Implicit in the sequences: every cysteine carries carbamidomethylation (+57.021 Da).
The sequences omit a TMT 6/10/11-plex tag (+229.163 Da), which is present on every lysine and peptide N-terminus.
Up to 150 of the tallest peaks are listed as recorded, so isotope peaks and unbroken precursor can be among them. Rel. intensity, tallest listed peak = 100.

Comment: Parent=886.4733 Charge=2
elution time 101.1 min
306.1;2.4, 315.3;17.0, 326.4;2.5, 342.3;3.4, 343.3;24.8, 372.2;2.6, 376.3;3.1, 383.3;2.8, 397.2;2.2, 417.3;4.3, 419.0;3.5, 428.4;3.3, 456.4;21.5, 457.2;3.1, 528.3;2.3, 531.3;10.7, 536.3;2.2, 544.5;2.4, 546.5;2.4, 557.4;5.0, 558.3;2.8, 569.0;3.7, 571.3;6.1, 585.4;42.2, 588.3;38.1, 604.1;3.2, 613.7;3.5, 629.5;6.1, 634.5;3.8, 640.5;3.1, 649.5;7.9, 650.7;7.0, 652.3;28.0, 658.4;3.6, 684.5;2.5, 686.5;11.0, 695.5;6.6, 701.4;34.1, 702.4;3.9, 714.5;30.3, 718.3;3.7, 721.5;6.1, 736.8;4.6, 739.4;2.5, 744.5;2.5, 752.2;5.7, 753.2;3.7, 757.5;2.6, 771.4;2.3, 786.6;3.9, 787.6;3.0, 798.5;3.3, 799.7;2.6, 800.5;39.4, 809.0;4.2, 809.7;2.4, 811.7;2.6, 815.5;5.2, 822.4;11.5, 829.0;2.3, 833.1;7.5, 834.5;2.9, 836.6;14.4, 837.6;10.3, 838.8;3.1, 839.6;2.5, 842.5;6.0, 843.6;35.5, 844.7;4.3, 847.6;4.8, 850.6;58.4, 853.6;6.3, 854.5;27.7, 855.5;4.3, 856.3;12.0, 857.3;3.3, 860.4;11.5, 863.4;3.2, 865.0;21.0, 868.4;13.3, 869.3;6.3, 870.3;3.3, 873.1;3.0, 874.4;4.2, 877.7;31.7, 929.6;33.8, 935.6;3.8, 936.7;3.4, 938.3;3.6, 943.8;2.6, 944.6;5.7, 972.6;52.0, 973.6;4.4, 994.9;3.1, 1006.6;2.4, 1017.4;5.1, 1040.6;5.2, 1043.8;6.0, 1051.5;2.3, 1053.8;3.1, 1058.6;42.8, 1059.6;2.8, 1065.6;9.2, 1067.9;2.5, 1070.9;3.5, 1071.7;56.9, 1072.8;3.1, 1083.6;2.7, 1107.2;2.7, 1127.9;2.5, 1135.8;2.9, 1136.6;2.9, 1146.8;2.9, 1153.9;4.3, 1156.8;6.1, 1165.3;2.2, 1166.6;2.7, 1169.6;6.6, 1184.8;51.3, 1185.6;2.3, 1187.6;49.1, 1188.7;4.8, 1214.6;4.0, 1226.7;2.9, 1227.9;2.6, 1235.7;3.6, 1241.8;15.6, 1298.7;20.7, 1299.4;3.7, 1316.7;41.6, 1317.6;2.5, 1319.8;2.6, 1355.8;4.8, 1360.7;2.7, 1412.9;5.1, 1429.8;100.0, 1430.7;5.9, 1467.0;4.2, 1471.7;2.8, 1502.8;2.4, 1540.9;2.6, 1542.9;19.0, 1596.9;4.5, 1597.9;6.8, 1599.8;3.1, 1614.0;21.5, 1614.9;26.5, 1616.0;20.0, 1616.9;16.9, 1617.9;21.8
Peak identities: 315.3 a1 | 343.3 b1 | 417.3 y4 | 428.4 a2 | 456.4 b2 | 531.3 y6 | 557.4 a3 | 585.4 b3 | 588.3 y7 | 686.5 a4 | 701.4 y8 | 702.4 y8 isotope | 714.5 b4 | 800.5 y9 | 843.6 b5 | 844.7 b5 isotope | 877.7 precursor-H2O(2+) | 929.6 y10 | 944.6 a6 | 972.6 b6 | 973.6 b6 isotope | 1040.6 y11-H2O | 1058.6 y11 | 1059.6 y11 isotope | 1071.7 b7 | 1072.8 b7 isotope | 1169.6 y12-H2O | 1184.8 b8 | 1187.6 y12 | 1188.7 y12 isotope | 1241.8 b9 | 1298.7 b10 or y13-H2O | 1316.7 y13 | 1317.6 y13 isotope | 1355.8 b11 | 1412.9 b12 | 1429.8 y14 | 1430.7 y14 isotope | 1540.9 b13 | 1597.9 b14
Peptide: ILEEEEVLGGGGQGR, almost certain, 99%
Formula: C72[13C]4H127N20[15N]O27; Monoisotopic mass: 1770.9315 Da; Share of listed intensity explained: 57%; Cleavages seen: 13 of 14; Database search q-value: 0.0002; Protein match: Phosphatidylinositol 4-phosphate 3-kinase C2 domain-containing subunit beta (PIK3C2B, O00750); Stretches of unproven order: none

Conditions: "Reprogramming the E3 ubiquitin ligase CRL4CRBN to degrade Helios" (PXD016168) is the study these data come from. Sample origin: Homo sapiens. The sample: run type: fraction series; strain: Jurkat; material: cells; health: T-cell acute lymphoblastic leukemia cell line; time: 4 hours; tmt channels: vehicle (DMSO) x3, ALV1 1 µM, ALV2 1 µM; fraction: 18. Protein cleavage by trypsin. The mass spectrometer used was Orbitrap Fusion Lumos, with CID as the fragmentation method. Expect fragment mass errors of up to 0.5 m/z.